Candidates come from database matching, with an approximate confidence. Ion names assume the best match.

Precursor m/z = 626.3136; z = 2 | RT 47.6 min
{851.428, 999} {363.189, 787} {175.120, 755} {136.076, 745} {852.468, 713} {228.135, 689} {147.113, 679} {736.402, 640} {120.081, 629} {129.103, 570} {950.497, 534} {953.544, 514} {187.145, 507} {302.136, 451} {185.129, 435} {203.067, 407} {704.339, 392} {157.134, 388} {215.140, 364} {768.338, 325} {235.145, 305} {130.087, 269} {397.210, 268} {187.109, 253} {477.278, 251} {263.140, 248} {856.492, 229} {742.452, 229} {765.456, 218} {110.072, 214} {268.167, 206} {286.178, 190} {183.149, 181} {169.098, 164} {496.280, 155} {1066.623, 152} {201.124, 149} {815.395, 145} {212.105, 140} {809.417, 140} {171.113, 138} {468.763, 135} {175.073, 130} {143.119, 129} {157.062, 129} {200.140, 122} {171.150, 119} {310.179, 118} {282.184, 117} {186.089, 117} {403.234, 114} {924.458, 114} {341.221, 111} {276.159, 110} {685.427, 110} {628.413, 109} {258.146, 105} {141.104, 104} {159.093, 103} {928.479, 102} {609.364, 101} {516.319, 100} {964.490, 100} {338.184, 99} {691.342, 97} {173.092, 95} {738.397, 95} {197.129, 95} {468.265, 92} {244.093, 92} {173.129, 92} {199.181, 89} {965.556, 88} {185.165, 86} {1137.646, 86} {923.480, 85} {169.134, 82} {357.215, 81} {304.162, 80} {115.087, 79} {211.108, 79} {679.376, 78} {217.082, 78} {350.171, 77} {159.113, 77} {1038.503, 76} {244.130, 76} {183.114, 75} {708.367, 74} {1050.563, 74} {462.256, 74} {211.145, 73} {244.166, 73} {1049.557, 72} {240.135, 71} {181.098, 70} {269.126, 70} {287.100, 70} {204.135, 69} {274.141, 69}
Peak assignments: 175.120 (y(1) +R); 403.234 (y(3) +LD); 516.319 (y(4) +I); 679.376 (y(5) +Y); 736.402 (y(6) +G); 851.428 (y(7) +D); 950.497 (y(8) +V); 1049.557 (y(9) +V); 203.067 (b(2) +SD); 302.136 (b(3) +V); 175.073 (a(2)); 274.141 (a(3)); 136.076 (imm. Y); 1050.563 (y(9) M+1)
Proposed sequence: SDVVDGYILDR
Probability correct: 0.99
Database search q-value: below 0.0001
Precursor neutral mass: 1250.613 Da

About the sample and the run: For digestion, trypsin was used. Fragmentation used: HCD.